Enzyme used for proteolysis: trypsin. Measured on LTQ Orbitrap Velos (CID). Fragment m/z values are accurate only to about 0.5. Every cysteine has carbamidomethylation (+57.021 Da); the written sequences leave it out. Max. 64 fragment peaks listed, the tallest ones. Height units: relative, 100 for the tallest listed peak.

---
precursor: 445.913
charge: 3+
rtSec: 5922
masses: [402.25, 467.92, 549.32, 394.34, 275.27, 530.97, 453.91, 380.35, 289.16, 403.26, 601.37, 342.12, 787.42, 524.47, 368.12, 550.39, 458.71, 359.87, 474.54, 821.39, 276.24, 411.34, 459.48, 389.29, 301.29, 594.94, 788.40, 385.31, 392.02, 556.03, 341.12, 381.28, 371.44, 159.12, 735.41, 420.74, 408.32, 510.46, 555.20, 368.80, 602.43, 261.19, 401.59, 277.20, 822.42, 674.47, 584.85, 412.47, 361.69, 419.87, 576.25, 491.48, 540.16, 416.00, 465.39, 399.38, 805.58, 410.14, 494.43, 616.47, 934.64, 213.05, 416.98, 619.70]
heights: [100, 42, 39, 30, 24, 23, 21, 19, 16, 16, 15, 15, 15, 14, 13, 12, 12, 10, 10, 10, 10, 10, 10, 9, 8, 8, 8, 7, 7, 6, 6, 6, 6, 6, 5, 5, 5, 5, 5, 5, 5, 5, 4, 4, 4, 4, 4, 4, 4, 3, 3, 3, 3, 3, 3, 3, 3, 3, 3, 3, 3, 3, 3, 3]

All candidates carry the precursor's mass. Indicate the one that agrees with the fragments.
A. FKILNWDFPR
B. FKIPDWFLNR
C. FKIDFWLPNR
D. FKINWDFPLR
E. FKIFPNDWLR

B, which is FKIPDWFLNR. Number of matched b and y ions: 8 for A, 18 for B, 8 for C, 9 for D and 6 for E.

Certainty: 0.99
Assigned peaks:
Imm-W 159.12
y4++ 275.27
y2 289.16
b5++ 301.29
y5++ 368.12
b3 389.29
b6++ 394.34
y3 402.25
y3 iso1 403.26
b7-H2O++ 458.71
b7++ 467.92
y7++ 474.54
b8++ 524.47
y8++ 530.97
y4 549.32
y4 iso1 550.39
y9++ 594.94
b5 601.37
b5 iso1 602.43
y5 735.41
b6 787.42
b6 iso1 788.40